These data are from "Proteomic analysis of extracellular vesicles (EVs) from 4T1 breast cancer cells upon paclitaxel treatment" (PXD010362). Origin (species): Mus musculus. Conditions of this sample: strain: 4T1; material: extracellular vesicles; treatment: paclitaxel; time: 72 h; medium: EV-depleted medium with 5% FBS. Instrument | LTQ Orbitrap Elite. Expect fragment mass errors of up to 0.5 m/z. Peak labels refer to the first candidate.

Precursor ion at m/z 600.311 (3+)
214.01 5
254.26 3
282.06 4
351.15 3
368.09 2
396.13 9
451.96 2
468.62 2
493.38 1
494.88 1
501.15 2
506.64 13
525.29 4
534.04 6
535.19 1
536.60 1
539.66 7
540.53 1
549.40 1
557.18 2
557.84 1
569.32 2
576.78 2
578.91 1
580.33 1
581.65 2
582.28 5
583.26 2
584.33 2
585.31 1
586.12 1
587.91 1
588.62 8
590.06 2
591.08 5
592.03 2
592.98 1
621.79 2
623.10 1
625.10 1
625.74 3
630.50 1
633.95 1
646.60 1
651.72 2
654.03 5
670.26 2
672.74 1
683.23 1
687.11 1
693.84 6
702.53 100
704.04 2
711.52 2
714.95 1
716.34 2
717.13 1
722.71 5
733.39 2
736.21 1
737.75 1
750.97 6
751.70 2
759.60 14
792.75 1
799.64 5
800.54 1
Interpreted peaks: none
Peptide matches: unidentified
Neutral mass: 1797.911 Da